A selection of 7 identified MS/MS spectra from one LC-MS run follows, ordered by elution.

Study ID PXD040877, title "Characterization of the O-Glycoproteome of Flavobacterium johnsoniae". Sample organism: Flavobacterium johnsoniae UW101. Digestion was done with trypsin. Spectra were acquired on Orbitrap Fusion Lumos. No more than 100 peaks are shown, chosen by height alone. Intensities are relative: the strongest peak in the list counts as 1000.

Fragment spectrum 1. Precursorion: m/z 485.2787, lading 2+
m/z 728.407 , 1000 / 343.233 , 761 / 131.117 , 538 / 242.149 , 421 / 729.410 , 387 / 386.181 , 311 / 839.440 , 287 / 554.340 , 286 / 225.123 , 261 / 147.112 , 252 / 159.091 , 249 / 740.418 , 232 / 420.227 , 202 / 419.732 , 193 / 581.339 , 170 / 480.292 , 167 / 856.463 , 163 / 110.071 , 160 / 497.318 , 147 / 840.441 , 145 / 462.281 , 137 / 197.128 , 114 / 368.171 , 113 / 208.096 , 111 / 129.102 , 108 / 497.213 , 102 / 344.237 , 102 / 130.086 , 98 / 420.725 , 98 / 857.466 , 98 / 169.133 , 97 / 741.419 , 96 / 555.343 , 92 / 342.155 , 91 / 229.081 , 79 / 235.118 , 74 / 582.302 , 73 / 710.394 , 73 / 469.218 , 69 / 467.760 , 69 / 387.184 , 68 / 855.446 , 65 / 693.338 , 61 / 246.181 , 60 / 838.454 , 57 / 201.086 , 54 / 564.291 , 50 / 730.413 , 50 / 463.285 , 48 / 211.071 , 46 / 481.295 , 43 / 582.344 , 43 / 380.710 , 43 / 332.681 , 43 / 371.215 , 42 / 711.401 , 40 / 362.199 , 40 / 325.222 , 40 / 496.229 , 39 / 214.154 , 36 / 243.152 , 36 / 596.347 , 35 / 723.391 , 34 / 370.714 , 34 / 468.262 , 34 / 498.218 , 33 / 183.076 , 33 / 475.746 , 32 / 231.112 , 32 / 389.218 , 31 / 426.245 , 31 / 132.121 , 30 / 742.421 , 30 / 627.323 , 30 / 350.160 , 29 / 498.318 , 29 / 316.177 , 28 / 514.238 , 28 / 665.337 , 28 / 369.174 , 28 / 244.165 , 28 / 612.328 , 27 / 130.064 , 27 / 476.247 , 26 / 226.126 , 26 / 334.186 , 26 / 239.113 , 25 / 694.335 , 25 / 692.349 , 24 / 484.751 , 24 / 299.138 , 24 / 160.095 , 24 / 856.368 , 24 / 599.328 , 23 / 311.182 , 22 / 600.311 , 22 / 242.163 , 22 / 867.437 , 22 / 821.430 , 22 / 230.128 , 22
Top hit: LQFTHPVK - 0.99
Modified residues: none
Theoretical neutral mass: 968.5444 Da
Mass error: -1.5 ppm
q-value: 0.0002
Source protein: Methyltransferase (Fjoh_0447, A5FMT2)
Protein positions: 143-150
Order not shown by the fragments: none
Peak assignments:
| m/z | ion |
|---|---|
| 110.071 | imm H |
| 129.102 | y1-18 |
| 130.086 | y1-17 |
| 147.112 | y1 |
| 169.133 | int PV-28 |
| 197.128 | int PV |
| 214.154 | a2 |
| 225.123 | b2-17 |
| 226.126 | b2-17 isotope |
| 235.118 | int HP |
| 239.113 | int TH |
| 242.149 | b2 |
| 243.152 | b2 isotope |
| 246.181 | y2 |
| 325.222 | y3-18 |
| 334.186 | int HPV |
| 343.233 | y3 |
| 344.237 | y3 isotope |
| 368.171 | int FTH-18 |
| 369.174 | int FTH-18 isotope |
| 386.181 | int FTH |
| 387.184 | int FTH isotope |
| 389.218 | b3 |
| 419.732 | y7-18^2+ |
| 420.227 | y7-17^2+ |
| 420.725 | y7-17^2+ isotope |
| 462.281 | y4-18 |
| 463.285 | y4-18 isotope |
| 480.292 | y4 |
| 481.295 | y4 isotope |
| 514.238 | int QFTH |
| 581.339 | y5 |
| 582.344 | y5 isotope |
| 599.328 | a5 |
| 627.323 | b5 |
| 710.394 | y6-18 |
| 711.401 | y6-18 isotope |
| 728.407 | y6 |
| 729.410 | y6 isotope |
| 730.413 | y6 2nd isotope |
| 838.454 | y7-18 |
| 839.440 | y7-17 |
| 840.441 | y7-17 isotope |
| 856.463 | y7 |
| 857.466 | y7 isotope |

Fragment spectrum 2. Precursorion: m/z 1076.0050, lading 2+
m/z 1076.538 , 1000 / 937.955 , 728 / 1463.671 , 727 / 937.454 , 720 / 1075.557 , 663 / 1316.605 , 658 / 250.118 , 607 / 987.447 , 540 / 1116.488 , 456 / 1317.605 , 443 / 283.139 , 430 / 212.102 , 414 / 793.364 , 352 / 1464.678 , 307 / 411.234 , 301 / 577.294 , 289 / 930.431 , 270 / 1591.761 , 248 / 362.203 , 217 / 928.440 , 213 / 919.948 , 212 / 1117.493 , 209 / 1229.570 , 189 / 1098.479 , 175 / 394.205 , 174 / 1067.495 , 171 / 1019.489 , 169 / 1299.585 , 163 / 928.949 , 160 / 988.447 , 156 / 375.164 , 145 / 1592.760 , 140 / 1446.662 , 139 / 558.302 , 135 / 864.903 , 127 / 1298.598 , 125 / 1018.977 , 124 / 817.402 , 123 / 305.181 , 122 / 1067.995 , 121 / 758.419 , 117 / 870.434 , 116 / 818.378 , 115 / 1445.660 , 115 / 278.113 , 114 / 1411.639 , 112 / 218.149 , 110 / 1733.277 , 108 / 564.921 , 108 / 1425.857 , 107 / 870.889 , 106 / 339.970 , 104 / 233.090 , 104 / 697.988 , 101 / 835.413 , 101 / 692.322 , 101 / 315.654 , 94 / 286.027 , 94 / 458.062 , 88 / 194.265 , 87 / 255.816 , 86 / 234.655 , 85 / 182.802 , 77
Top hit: NYPNAKFSIEGHTDNTGSAK - 0.99
Modified residues: none
Theoretical neutral mass: 2150.0029 Da
Mass error: -3.4 ppm
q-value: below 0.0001
Source protein: OmpA/MotB domain protein (Fjoh_0697, A5FM39)
Protein positions: 402-421
Order not shown by the fragments: N4-A5, N15-T16, A19-K20
Peak assignments:
| m/z | ion |
|---|---|
| 212.102 | int PN |
| 218.149 | y2 |
| 250.118 | a2 |
| 278.113 | b2 |
| 283.139 | int PNA |
| 305.181 | y3 |
| 362.203 | y4 |
| 375.164 | b3 |
| 411.234 | int PNAK |
| 558.302 | int PNAKF |
| 577.294 | y6 |
| 692.322 | y7 |
| 793.364 | y8 |
| 817.402 | b7-18 |
| 818.378 | b7-17 |
| 835.413 | b7 |
| 928.440 | y18-18^2+ |
| 928.949 | y18-18^2+ isotope |
| 930.431 | y9 |
| 937.454 | y18^2+ |
| 937.955 | y18^2+ isotope |
| 987.447 | y10 |
| 988.447 | y10 isotope |
| 1018.977 | y19^2+ |
| 1067.495 | parent-17^2+ |
| 1067.995 | parent-17^2+ isotope |
| 1098.479 | y11-18 |
| 1116.488 | y11 |
| 1117.493 | y11 isotope |
| 1229.570 | y12 |
| 1298.598 | y13-18 |
| 1299.585 | y13-17 |
| 1316.605 | y13 |
| 1317.605 | y13 isotope |
| 1445.660 | y14-18 |
| 1446.662 | y14-18 isotope |
| 1463.671 | y14 |
| 1464.678 | y14 isotope |
| 1591.761 | y15 |
| 1592.760 | y15 isotope |

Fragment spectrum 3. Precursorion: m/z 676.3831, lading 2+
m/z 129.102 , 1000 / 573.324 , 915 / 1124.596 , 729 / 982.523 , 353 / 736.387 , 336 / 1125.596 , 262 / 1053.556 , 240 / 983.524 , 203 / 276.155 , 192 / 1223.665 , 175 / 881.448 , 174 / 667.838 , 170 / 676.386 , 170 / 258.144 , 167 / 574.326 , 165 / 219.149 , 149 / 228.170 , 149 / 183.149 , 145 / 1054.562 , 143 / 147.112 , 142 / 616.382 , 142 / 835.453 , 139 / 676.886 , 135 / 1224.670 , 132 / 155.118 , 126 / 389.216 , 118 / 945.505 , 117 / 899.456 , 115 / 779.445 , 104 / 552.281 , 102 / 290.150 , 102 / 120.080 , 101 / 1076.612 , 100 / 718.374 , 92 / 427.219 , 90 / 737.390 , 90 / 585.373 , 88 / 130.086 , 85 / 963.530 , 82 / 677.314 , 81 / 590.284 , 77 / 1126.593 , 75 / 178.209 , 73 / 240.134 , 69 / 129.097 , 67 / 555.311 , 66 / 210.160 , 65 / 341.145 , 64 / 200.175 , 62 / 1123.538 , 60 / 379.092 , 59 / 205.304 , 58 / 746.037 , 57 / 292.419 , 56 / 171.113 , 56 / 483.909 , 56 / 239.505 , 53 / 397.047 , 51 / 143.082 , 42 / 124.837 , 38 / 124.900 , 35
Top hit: KVAAFVYPSIEK - 0.99
Modified residues: none
Theoretical neutral mass: 1350.7547 Da
Mass error: -2.3 ppm
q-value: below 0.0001
Source protein: Colicin V production protein (Fjoh_0771, A5FLW4)
Protein positions: 148-159
Order not shown by the fragments: P8-S9
Peak assignments:
| m/z | ion |
|---|---|
| 120.080 | imm F |
| 129.102 | y1-18 |
| 130.086 | y1-17 |
| 143.082 | int AA |
| 147.112 | y1 |
| 171.113 | int VA |
| 200.175 | a2 |
| 210.160 | b2-18 |
| 228.170 | b2 |
| 258.144 | y2-18 |
| 276.155 | y2 |
| 290.150 | int AAF |
| 389.216 | int VAAF |
| 427.219 | int PSIE |
| 555.311 | y5-18 |
| 573.324 | y5 |
| 574.326 | y5 isotope |
| 616.382 | b6 |
| 676.386 | parent^2+ |
| 676.886 | parent^2+ isotope |
| 718.374 | y6-18 |
| 736.387 | y6 |
| 737.390 | y6 isotope |
| 779.445 | b7 |
| 835.453 | y7 |
| 963.530 | b9 |
| 982.523 | y8 |
| 983.524 | y8 isotope |
| 1053.556 | y9 |
| 1054.562 | y9 isotope |
| 1076.612 | b10 |
| 1124.596 | y10 |
| 1125.596 | y10 isotope |
| 1126.593 | y10 2nd isotope |
| 1223.665 | y11 |
| 1224.670 | y11 isotope |

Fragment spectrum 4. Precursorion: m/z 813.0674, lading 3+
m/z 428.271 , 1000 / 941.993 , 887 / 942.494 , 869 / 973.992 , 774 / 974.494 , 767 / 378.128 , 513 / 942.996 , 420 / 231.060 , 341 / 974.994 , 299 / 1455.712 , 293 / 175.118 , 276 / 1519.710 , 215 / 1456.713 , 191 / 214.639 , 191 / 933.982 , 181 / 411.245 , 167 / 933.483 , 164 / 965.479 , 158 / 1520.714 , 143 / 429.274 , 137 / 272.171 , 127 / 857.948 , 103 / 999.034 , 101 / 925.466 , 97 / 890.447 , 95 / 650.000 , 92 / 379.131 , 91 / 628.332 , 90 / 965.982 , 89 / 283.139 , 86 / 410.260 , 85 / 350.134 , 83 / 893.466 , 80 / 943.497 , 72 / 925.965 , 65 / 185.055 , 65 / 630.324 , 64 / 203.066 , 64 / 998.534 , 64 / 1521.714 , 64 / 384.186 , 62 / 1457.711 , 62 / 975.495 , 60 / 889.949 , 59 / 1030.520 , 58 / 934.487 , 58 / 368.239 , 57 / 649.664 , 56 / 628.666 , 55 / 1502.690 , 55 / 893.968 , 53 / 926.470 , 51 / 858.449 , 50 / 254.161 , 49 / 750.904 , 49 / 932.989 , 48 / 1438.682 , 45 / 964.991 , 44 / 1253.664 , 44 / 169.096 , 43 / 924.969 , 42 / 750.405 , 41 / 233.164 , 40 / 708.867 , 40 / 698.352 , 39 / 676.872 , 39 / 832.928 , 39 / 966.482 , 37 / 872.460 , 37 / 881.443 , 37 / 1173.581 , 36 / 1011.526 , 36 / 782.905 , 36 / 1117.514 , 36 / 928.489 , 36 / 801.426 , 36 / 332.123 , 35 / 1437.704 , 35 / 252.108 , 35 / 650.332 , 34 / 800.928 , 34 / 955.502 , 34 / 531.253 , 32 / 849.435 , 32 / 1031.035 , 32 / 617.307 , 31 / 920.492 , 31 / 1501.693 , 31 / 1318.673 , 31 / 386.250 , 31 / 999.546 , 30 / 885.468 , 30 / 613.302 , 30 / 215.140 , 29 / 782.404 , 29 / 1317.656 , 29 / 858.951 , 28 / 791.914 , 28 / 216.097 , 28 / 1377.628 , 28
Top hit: DDFLPANTFVNKM[Oxidation]NALSDPRR - 0.99
Modified residues: oxidation on M13
Theoretical neutral mass: 2436.1856 Da
Mass error: -2.1 ppm
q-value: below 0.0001
Source protein: RagB/SusD domain protein (Fjoh_0404, A5FMX2)
Protein positions: 277-297
Order not shown by the fragments: N11-M13, N14-L16, S17-D18, P19-R20
Peak assignments:
| m/z | ion |
|---|---|
| 169.096 | int PA |
| 175.118 | y1 |
| 203.066 | a2 |
| 214.639 | y3^2+ |
| 215.140 | y3^2+ isotope |
| 216.097 | int NT |
| 231.060 | b2 |
| 254.161 | int PR |
| 283.139 | int PAN |
| 350.134 | a3 |
| 378.128 | b3 |
| 379.131 | b3 isotope |
| 384.186 | int PANT |
| 410.260 | y3-18 |
| 411.245 | y3-17 |
| 428.271 | y3 |
| 429.274 | y3 isotope |
| 531.253 | int PANTF |
| 613.302 | y5-17 |
| 630.324 | y5 |
| 676.872 | y12-64^2+ |
| 708.867 | y12^2+ |
| 750.405 | y13-64^2+ |
| 750.904 | y13-64^2+ isotope |
| 782.404 | y13^2+ |
| 782.905 | y13^2+ isotope |
| 800.928 | y14-64^2+ |
| 801.426 | y14-64^2+ isotope |
| 832.928 | y14^2+ |
| 857.948 | y15-64^2+ |
| 858.449 | y15-64^2+ isotope |
| 858.951 | y15-64^2+ 2nd isotope |
| 881.443 | y15-17^2+ |
| 889.949 | y15^2+ |
| 890.447 | y15^2+ isotope |
| 893.466 | y16-64^2+ |
| 893.968 | y16-64^2+ isotope |
| 925.466 | y16^2+ |
| 925.965 | y16^2+ isotope |
| 926.470 | y16^2+ 2nd isotope |
| 928.489 | y8 |
| 941.993 | y17-64^2+ |
| 942.494 | y17-64^2+ isotope |
| 942.996 | y17-64^2+ 2nd isotope |
| 943.497 | y17-64^2+ 3rd isotope |
| 964.991 | y17-18^2+ |
| 965.479 | y17-17^2+ |
| 965.982 | y17-17^2+ isotope |
| 966.482 | y17-17^2+ 2nd isotope |
| 973.992 | y17^2+ |
| 974.494 | y17^2+ isotope |
| 974.994 | y17^2+ 2nd isotope |
| 975.495 | y17^2+ 3rd isotope |
| 1011.526 | y9-64 |
| 1253.664 | y11-64 |
| 1317.656 | y11 |

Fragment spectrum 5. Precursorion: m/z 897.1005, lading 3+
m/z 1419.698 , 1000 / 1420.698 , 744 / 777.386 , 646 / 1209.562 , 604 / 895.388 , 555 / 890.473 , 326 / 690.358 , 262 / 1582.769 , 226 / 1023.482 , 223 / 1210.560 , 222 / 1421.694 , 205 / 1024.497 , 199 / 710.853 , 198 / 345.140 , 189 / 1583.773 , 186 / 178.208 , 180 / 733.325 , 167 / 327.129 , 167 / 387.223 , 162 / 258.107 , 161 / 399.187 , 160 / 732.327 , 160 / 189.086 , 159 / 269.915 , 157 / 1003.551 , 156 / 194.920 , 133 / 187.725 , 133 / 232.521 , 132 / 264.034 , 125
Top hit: STSSVQSSLVMYPIWKYGNEEQR - 0.90
Modified residues: none
Theoretical neutral mass: 2688.2854 Da
Mass error: -2.1 ppm
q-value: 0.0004
Source protein: glutaryl-CoA dehydrogenase (ETF) (Fjoh_1290, A5FKE5)
Protein positions: 98-120
Order not shown by the fragments: S1-T2, S3-M11, P13-I14, G18-R23
Peak assignments:
| m/z | ion |
|---|---|
| 189.086 | b2 |
| 258.107 | b3-18 |
| 345.140 | b4-18 |
| 387.223 | int SSLV |
| 732.327 | y6 |
| 895.388 | y7 |
| 1023.482 | y8 |
| 1209.562 | y9 |
| 1210.560 | y9 isotope |
| 1419.698 | y11 |
| 1420.698 | y11 isotope |
| 1421.694 | y11 2nd isotope |
| 1582.769 | y12 |
| 1583.773 | y12 isotope |

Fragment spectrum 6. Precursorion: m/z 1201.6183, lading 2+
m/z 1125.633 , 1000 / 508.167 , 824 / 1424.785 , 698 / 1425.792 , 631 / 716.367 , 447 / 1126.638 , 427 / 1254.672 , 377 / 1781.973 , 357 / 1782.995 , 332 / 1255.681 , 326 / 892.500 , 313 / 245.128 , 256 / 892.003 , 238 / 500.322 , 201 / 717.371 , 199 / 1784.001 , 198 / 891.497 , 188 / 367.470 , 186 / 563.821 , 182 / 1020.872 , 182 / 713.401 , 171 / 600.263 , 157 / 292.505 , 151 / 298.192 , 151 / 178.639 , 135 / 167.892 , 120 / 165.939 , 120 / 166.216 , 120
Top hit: NDYDIPFIGIEPAIKPAATNSR - 0.90
Modified residues: none
Theoretical neutral mass: 2401.2278 Da
Mass error: -2.4 ppm
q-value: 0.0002
Source protein: Glutamate racemase (murI, A5FJA0)
Protein positions: 87-108
Order not shown by the fragments: N1-D4, P6-I8, G9-I10, P12-K15, P16-R22
Peak assignments:
| m/z | ion |
|---|---|
| 245.128 | int PF |
| 508.167 | b4 |
| 716.367 | y7 |
| 717.371 | y7 isotope |
| 891.497 | y17^2+ |
| 892.003 | y17^2+ isotope |
| 892.500 | y17^2+ 2nd isotope |
| 1125.633 | y11 |
| 1126.638 | y11 isotope |
| 1254.672 | y12 |
| 1255.681 | y12 isotope |
| 1424.785 | y14 |
| 1425.792 | y14 isotope |
| 1781.973 | y17 |

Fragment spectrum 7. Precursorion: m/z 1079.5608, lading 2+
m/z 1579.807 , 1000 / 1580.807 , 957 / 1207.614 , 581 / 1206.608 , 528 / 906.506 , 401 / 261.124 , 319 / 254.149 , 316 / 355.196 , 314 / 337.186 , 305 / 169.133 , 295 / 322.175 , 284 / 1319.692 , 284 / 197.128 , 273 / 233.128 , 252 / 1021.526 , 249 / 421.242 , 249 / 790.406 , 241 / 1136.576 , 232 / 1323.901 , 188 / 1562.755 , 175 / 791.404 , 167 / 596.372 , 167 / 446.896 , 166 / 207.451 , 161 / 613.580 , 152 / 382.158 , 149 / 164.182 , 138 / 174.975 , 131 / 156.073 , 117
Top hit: [Gln->pyro-Glu]-QLPVGTPYIANDVFLDREK - 0.90
Modified residues: cyclisation to pyroglutamate on the N-terminus
Theoretical neutral mass: 2157.1106 Da
Mass error: -1.7 ppm
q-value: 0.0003
Source protein: DNA mismatch repair protein MutS (mutS, A5FJ63)
Protein positions: 594-612
Order not shown by the fragments: Q1-P3, G5-T6, P7-Y8, A10-N11, V13-K19
Peak assignments:
| m/z | ion |
|---|---|
| 197.128 | a2 |
| 233.128 | int PY-28 |
| 254.149 | int PVG |
| 261.124 | int PY |
| 322.175 | b3 |
| 355.196 | int PVGT |
| 421.242 | b4 |
| 790.406 | y13^2+ |
| 906.506 | y7 |
| 1021.526 | y8 |
| 1206.608 | y10 |
| 1207.614 | y10 isotope |
| 1319.692 | y11 |
| 1579.807 | y13 |
| 1580.807 | y13 isotope |